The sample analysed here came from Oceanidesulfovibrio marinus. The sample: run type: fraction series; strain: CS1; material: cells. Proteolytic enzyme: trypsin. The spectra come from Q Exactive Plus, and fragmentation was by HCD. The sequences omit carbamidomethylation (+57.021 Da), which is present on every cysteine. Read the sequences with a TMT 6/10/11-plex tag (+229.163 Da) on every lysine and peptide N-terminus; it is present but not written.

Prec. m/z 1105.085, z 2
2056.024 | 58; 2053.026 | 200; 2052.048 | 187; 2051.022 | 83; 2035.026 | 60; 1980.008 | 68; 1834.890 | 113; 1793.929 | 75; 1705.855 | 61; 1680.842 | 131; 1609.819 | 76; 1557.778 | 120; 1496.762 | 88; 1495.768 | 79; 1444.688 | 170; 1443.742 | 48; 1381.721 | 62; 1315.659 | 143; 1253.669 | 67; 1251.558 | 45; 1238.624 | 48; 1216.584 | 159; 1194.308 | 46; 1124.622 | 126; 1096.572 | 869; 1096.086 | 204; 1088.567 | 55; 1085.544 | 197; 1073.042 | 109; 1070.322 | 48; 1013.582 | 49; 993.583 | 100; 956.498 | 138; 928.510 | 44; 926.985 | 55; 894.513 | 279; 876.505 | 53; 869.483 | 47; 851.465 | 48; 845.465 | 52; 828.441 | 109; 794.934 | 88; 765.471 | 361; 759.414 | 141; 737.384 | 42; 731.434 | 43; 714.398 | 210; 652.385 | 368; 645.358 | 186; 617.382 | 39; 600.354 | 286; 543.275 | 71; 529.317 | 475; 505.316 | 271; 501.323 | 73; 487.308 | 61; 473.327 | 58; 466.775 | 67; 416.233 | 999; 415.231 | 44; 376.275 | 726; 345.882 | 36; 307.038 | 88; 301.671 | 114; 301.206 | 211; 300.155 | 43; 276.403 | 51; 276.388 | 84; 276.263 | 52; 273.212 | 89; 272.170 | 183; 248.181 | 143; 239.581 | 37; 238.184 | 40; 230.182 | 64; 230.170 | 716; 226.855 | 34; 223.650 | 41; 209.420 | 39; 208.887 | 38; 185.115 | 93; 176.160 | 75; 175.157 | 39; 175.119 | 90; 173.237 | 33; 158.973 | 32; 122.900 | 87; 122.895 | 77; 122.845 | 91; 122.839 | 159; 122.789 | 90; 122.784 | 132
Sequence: ADIANNQEMVELFEK - 99%
Theoretical neutral mass: 2208.1502 Da | Share of listed intensity explained: 66% | Bonds covered: 14 of 14 | Order taken from the database: none
Labelled peaks:
376.28 y1 +K
505.32 y2 +E
652.39 y3 +F
765.47 y4 +L
894.51 y5 +E
993.58 y6 +V
1124.62 y7 +M
1253.67 y8 +E
1381.72 y9 +Q
1495.77 y10 +N
1609.82 y11 +N
1680.84 y12 +A
1793.93 y13 +I
301.21 b1 +A
416.23 b2 +D
529.32 b3 +I
600.35 b4 +A
714.40 b5 +N
828.44 b6 +N
956.50 b7 +Q
1085.54 b8 +E
1216.58 b9 +M
1315.66 b10 +V
1444.69 b11 +E
1557.78 b12 +L
487.31 y2-H2O
876.51 y5-H2O
273.21 a1
501.32 a3
928.51 a7
1096.09 precursor-H2O^2
1096.57 precursor-NH3^2
300.16 internal-DIA
230.17 whole tag
1496.76 y10 13C